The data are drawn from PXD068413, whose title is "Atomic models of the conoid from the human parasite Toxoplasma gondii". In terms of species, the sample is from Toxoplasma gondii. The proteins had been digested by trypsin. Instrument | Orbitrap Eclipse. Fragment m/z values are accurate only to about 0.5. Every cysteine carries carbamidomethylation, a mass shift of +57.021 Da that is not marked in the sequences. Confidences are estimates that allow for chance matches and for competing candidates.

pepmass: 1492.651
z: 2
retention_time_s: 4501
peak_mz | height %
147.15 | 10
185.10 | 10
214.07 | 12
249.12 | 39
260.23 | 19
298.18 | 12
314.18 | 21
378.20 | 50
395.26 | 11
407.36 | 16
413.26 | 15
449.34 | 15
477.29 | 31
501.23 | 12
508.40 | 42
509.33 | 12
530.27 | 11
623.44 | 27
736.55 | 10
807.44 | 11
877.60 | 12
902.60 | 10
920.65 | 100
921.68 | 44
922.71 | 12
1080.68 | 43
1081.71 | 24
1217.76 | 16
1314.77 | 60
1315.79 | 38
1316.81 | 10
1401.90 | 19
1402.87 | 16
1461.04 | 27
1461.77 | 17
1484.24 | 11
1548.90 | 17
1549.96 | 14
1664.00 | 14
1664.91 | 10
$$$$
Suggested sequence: TM(ox)EVSANQEEADDFSPHCPSIDTFLK - near certain, 99%
Matched intensity: 79%; Precursor neutral mass: 2983.287 Da
Fragment annotation: y1 (147.15), y2 (260.23), y3 (407.36), y4 (508.40), y5 (623.44), y6 (736.55), y8 (920.65), y9 (1080.68), y10 (1217.76), y11 (1314.77), y12 (1401.90), y13 (1548.90), y14 (1664.00), b2 (249.12), b3 (378.20), b4 (477.29), b8 (877.60), y8-18 (902.60), a4 (449.34), y4 iso1 (509.33), y8 iso1 (921.68), y9 iso1 (1081.71), y11 iso1 (1315.79), y12 iso1 (1402.87), y13 iso1 (1549.96), y14 iso1 (1664.91)